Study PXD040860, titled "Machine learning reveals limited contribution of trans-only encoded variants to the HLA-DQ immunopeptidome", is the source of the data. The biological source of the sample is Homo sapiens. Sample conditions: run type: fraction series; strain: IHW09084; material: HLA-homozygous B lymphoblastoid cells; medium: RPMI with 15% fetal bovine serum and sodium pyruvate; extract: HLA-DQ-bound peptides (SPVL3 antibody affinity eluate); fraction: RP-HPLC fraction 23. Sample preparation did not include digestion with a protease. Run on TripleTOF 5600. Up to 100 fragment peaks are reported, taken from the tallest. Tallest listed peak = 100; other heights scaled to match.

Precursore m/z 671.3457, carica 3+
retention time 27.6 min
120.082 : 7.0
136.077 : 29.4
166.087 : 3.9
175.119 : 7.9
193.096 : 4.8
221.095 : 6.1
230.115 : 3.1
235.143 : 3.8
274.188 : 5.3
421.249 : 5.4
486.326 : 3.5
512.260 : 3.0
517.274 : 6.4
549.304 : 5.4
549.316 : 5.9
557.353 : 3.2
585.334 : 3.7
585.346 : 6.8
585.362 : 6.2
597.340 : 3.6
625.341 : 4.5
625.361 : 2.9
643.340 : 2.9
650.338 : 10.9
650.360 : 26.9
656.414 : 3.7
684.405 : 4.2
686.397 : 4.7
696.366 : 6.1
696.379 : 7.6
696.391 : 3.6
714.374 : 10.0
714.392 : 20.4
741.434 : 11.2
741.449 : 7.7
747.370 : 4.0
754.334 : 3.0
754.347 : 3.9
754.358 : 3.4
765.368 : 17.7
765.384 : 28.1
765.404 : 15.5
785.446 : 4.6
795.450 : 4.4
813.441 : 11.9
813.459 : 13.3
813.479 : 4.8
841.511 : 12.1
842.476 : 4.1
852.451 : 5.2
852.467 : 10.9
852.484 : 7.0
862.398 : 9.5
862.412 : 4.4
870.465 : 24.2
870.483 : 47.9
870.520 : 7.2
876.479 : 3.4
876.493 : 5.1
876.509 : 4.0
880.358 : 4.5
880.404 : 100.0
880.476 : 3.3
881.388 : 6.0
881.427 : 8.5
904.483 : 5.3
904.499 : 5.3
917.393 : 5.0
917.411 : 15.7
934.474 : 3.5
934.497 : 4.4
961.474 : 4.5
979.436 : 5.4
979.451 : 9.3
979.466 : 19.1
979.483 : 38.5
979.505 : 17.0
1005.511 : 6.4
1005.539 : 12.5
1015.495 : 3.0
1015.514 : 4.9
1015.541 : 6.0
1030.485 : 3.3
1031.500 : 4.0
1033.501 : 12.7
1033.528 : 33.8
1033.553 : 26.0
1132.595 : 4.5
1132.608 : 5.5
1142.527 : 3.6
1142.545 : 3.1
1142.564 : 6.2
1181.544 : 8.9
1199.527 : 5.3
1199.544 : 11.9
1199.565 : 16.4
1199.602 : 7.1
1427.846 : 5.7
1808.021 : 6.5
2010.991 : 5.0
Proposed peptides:
- EPRFIAVGYVDDTQFVR, almost certain
Chemical formula: C92H138N24O27
Monoisotopic mass: 2011.0163 Da
Intensity explained: 48%
Bond coverage: 11 of 16
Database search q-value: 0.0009
Protein: HLA class I histocompatibility antigen, A alpha chain (HLA-A, P04439)
Precursor neutral mass: 2011.015 Da
Fragment ions: 120.08 = immonium F, 136.08 = immonium Y, 175.12 = y1, 230.12 = internal-TQ, 274.19 = y2, 421.25 = y3, 512.26 = b4-H2O, 517.27 = b9 2+, 549.32 = y4, 585.35 = internal-PRFIA, 625.34 = b5-H2O, 650.36 = y5, 686.40 = a6, 696.38 = b6-H2O, 714.39 = b6, 747.37 = y6-H2O, 765.38 = y6, 795.45 = b7-H2O, 813.46 = b7, 852.47 = b8-H2O, 862.41 = y7-H2O, 870.48 = b8, 880.40 = y7, 961.47 = y8-H2O, 979.48 = y8, 1015.54 = b9-H2O, 1033.55 = b9, 1132.61 = b10, 1142.55 = y9, 1181.54 = y10-H2O, 1199.57 = y10